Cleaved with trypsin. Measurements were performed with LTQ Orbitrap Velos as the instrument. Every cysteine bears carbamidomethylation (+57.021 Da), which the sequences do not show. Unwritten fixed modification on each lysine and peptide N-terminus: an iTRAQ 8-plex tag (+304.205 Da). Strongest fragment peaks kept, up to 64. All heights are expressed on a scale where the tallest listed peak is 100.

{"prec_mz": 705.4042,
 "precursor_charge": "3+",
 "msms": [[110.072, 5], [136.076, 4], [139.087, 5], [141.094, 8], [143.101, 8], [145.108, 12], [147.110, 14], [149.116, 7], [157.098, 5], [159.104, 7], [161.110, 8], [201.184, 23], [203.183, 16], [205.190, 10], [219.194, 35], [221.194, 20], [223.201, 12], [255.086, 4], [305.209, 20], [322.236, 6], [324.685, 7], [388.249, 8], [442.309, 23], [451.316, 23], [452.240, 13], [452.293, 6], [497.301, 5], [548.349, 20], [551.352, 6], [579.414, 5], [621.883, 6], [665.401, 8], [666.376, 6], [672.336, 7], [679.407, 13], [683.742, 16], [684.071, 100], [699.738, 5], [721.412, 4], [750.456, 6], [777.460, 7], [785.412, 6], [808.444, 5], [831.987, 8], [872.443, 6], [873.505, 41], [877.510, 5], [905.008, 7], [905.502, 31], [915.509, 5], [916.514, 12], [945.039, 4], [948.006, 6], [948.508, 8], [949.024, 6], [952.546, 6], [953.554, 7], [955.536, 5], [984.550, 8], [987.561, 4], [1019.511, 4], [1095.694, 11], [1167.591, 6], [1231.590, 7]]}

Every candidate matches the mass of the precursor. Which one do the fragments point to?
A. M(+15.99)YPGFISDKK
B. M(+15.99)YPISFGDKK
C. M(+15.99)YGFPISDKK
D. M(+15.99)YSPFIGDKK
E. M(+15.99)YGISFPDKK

Choice E (M(+15.99)YGISFPDKK).

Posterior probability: 99%
Peak identities: 451.316: y1 | 442.309: y2^2+ | 1095.694: y4 | 548.349: y4^2+ | 621.883: y5^2+ | 665.401: y6^2+ | 750.456: y8^2+ | 831.987: y9^2+ | 452.240: b1 | 672.336: b3 | 785.412: b4 | 872.443: b5 | 1019.511: b6 | 1231.590: b8 | 721.412: b4-CH4SO | 808.444: b5-CH4SO | 1167.591: b8-CH4SO | 684.071: p-CH4SO^3+ | 136.076: immonium Y | 305.209: cleaved tag